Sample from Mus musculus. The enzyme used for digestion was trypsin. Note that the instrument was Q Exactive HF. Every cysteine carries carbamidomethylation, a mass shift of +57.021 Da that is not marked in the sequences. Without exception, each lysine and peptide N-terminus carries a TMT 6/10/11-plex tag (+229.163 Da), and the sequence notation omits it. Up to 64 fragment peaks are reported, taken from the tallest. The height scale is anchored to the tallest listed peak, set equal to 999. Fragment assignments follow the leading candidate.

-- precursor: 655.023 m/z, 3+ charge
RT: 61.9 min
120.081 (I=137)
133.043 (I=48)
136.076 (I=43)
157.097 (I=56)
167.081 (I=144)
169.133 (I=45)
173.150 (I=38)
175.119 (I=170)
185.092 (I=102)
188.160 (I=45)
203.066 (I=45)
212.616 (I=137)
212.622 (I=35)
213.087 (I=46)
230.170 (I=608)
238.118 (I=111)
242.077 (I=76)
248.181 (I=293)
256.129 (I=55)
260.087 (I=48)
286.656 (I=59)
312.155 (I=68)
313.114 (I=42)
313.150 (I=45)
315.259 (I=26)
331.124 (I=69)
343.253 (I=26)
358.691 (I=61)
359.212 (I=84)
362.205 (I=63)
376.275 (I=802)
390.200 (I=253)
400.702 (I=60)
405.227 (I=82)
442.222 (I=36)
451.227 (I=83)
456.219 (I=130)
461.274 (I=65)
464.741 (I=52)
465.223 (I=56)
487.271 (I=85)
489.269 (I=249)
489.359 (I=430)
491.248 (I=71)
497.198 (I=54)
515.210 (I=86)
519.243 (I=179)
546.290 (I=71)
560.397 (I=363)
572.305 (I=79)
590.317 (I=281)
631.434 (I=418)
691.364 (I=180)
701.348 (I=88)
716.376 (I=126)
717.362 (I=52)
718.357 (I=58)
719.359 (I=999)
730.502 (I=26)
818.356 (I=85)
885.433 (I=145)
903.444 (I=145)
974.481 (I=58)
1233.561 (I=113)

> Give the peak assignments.
376.275: y1 +K, 489.359: y2 +I, 560.397: y3 +A, 631.434: y4 +A, 730.502: y5 +V, 390.200: b1 +C, 489.269: b2 +V, 590.317: b3 +T, 719.359: b4 +E, 903.444: b6 +PS, 974.481: b7 +A, 1233.561: b10 +GSD, 572.305: b3-H2O, 701.348: b4-H2O, 885.433: b6-H2O, 362.205: a1, 461.274: a2, 691.364: a4, 157.097: int(PS-CO), 167.081: int(PS-H2O), 185.092: int(PS), 203.066: int(SD), 238.118: int(PSA-H2O), 242.077: int(GSD-H2O), 256.129: int(PSA), 260.087: int(GSD), 313.150: int(PSAG), 331.124: int(AGSD), 515.210: int(PSAGSD), 133.043: imm. C(cam), 230.170: cleaved tag

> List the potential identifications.
CVTEPSAGSDVAAIK [0.99]

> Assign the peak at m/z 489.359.
m/z 489.359: y2, the last 2 residues (IK), charge 1+.

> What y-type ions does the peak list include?
y1, y2, y3, y4 and y5.